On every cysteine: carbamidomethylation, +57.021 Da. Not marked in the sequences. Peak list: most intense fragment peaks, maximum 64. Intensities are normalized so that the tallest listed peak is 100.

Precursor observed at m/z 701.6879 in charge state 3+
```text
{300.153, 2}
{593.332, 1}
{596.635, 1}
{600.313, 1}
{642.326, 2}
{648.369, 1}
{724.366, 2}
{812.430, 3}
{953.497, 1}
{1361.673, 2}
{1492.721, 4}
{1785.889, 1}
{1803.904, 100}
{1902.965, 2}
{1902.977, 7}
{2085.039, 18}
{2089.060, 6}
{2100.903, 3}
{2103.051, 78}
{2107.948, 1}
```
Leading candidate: EAVPK[hydroxyisobutyryl]MYKEEGLNAFYK
Confidence in the match: weak, 40%
Precursor neutral mass: 2102.042 Da
Assignments:
```text
{300.153, 2} = b3
{593.332, 1} = b5-H2O
{596.635, 1} = none
{600.313, 1} = none
{642.326, 2} = y5
{648.369, 1} = none
{724.366, 2} = b6-H2O
{812.430, 3} = y7
{953.497, 1} = none
{1361.673, 2} = y11
{1492.721, 4} = y12
{1785.889, 1} = y14-H2O
{1803.904, 100} = y14
{1902.965, 2} = y15
{1902.977, 7} = none
{2085.039, 18} = none
{2089.060, 6} = none
{2100.903, 3} = none
{2103.051, 78} = precursor
{2107.948, 1} = none
```

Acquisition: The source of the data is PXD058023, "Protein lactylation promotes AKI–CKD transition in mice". Sample organism: Mus musculus. The protease here was trypsin. The peptides were measured on timsTOF Pro. Fragment m/z values are singly charged equivalents where a charge could be assigned, and as recorded otherwise.